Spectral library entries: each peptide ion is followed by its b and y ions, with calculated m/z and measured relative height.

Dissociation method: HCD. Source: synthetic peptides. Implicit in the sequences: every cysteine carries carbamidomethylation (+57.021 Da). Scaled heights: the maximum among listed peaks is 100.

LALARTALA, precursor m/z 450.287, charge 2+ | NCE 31
185.128 31 b_2
203.139 8 y_2
349.221 4 b_7++
531.325 8 y_5
602.362 37 y_6
626.398 14 b_6
697.436 27 b_7
715.446 100 y_7
786.483 52 y_8

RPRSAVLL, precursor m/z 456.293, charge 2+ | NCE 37
132.102 71 y_1
245.186 56 y_2
249.151 39 b_4++
254.161 15 b_2
284.669 72 b_5++
334.204 89 b_6++
390.746 54 b_7++
410.262 10 b_3
568.331 22 b_5
658.425 10 y_6
667.400 46 b_6
755.477 100 y_7
780.484 9 b_7

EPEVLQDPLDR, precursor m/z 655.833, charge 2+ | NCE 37
175.119 19 y_1
227.103 6 b_2
290.146 2 y_2
308.158 1 y_5++
356.145 2 b_3
403.230 1 y_3
428.730 1 y_7++
455.214 1 b_4
500.283 100 y_4
591.312 1 y_10++
615.310 8 y_5
743.368 17 y_6
856.452 26 y_7
955.521 6 y_8
1084.563 5 y_9
1181.616 1 y_10

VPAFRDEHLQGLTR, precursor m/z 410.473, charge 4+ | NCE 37
175.119 46 y_1
195.129 1 y_3++
197.128 3 b_2
276.167 20 y_2
287.669 1 y_5++
344.211 1 y_6++
389.251 10 y_3
408.206 1 b_7++
412.741 7 y_7++
446.272 100 y_4
455.242 3 b_12+++
457.909 1 y_11+++
477.262 2 y_8++
481.588 6 y_12+++
513.939 6 y_13+++
534.775 2 y_9++
574.331 95 y_5
612.826 3 y_10++
625.817 1 b_11++
686.360 9 y_11++
686.362 9 b_6
687.415 43 y_6
721.879 22 y_12++
770.405 1 y_13++
815.405 1 b_7
824.474 4 y_7
953.516 2 y_8
1068.543 3 y_9

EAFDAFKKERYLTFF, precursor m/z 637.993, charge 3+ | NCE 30
166.086 100 y_1
201.087 20 b_2
313.155 34 y_2
534.219 4 b_5
552.298 2 y_8++
616.345 3 y_9++
689.880 3 y_10++
725.398 14 y_11++
749.888 5 b_12++
782.912 42 y_12++
800.412 26 b_13++
846.451 2 y_6
856.446 48 y_13++
873.946 22 b_14++
891.964 10 y_14++
975.493 5 y_7
1103.588 5 y_8

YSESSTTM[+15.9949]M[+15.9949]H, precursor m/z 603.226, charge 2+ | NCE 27
156.077 13 y_1
251.103 78 b_2
303.112 17 y_2
370.141 5 y_6++
380.145 18 b_3
413.657 8 y_7++
450.148 21 y_3
467.177 18 b_4
478.178 20 y_8++
521.694 17 y_9++
551.195 56 y_4
554.209 4 b_5
652.243 58 y_5
655.257 2 b_6
739.275 63 y_6
826.307 100 y_7
955.350 58 y_8
1042.382 49 y_9

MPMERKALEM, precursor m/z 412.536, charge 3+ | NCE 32
150.058 84 y_1
229.101 23 b_2
479.254 9 b_8++
504.254 22 y_8++
543.775 18 b_9++
552.781 100 y_9++
591.317 21 y_5
747.418 9 y_6
876.461 54 y_7
1007.501 54 y_8

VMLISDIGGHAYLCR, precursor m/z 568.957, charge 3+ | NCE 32
175.119 17 y_1
231.116 62 b_2
335.150 7 y_2
344.200 17 b_3
410.200 5 y_6++
438.711 8 y_7++
448.234 13 y_3
467.222 23 y_8++
523.764 45 y_9++
581.277 15 y_10++
611.297 15 y_4
624.793 100 y_11++
681.335 57 y_12++
682.334 46 y_5
737.877 58 y_13++
803.397 7 y_14++
819.393 16 y_6
876.414 33 y_7
933.436 79 y_8
1046.520 8 y_9
1161.547 7 y_10
1248.579 26 y_11

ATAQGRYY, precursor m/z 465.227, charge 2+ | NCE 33
173.092 50 b_2
182.081 12 y_1
244.129 1 b_3
293.159 1 b_6++
343.666 8 y_5++
345.145 10 y_2
372.188 1 b_4
374.690 1 b_7++
379.185 5 y_6++
429.709 1 y_7++
501.246 4 y_3
558.267 95 y_4
585.310 4 b_6
686.326 71 y_5
748.374 1 b_7
757.363 100 y_6
858.410 9 y_7

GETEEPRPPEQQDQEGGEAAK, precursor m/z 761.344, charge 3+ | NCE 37
147.113 55 y_1
187.071 27 b_2
218.150 55 y_2
288.119 10 b_3
289.187 55 y_3
418.230 8 y_4
448.709 3 b_8++
475.251 16 y_5
532.273 46 y_6
561.757 4 b_10++
625.786 4 b_11++
643.257 17 b_6
661.315 19 y_7
689.815 5 b_12++
693.810 8 y_13++
747.329 17 b_13++
789.374 19 y_8
799.358 8 b_7
811.358 14 b_14++
820.387 100 y_15++
875.879 13 b_15++
896.411 7 b_8
904.390 12 b_16++
904.401 12 y_9
1032.459 6 y_10
1386.613 9 y_13
1493.650 6 b_13

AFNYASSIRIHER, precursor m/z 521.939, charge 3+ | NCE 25
175.119 2 y_1
219.113 14 b_2
333.156 5 b_3
455.764 2 y_7++
496.219 1 b_4
499.281 10 y_8++
534.799 27 y_9++
616.331 32 y_10++
673.352 100 y_11++
746.886 5 y_12++

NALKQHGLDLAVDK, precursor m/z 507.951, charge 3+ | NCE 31
147.113 43 y_1
186.087 48 b_2
262.140 65 y_2
299.171 18 b_3
346.696 9 b_6++
361.208 28 y_3
375.206 11 b_7++
431.748 3 b_8++
432.245 35 y_4
484.264 27 y_9++
489.262 27 b_9++
545.329 40 y_5
545.804 15 b_10++
548.293 11 y_10++
581.322 9 b_11++
612.341 69 y_11++
660.356 54 y_6
668.883 100 y_12++
688.370 13 b_13++
692.384 4 b_6
704.401 43 y_13++
773.440 18 y_7
830.462 71 y_8
862.489 3 b_8
967.521 36 y_9
1095.579 4 y_10

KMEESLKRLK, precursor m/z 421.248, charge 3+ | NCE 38
147.113 100 y_1
260.197 21 y_2
389.185 7 b_3
416.298 56 y_3
437.279 12 y_7++
501.801 19 y_8++
544.393 71 y_4
567.321 20 y_9++
657.477 27 y_5
744.509 68 y_6
873.552 53 y_7
1002.594 31 y_8